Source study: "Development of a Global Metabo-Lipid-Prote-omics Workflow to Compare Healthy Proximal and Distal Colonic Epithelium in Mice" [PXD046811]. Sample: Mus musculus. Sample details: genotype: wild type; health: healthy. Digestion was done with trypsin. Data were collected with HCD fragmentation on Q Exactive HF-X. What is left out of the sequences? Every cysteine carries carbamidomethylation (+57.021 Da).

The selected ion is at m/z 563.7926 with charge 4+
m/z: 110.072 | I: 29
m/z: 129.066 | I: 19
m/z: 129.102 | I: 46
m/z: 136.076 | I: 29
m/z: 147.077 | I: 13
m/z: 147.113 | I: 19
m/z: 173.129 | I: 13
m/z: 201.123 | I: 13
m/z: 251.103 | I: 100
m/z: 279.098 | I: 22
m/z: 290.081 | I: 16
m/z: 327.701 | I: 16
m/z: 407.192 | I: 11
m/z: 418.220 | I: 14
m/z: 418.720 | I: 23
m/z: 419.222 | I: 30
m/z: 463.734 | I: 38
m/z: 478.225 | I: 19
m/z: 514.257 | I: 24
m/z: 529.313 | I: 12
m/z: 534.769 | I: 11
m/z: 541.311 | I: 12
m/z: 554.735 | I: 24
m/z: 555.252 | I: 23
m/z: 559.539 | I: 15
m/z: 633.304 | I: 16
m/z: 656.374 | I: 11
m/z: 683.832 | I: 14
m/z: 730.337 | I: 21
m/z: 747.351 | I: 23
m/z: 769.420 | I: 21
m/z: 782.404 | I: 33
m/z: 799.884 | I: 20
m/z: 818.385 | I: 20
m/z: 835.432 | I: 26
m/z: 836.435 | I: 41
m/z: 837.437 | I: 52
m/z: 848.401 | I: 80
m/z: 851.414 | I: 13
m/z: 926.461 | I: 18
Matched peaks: 110.072: imm H | 129.102: y1-H2O | 147.113: y1 | 327.701: y5^2+ | 478.225: b8^2+ | 534.769: b9^2+ | 541.311: y4 | 559.539: prec-NH3^4+ | 633.304: b11-H2O^2+ | 683.832: b12-H2O^2+ | 769.420: y6 | 799.884: b14^2+ | 818.385: b7
Candidates, best first: {"RMESSINHISQTVDIHKEK": 0.90}
Modifications: none
Calculated mass: 2251.1379 Da
Mass error: +1.5 ppm
Matched intensity: 26%
Bond coverage: 7 of 18
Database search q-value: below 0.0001
Neutral mass: 2251.141 Da
Order not fixed by the main ion series: R1-N7, S10-V13, H16-E18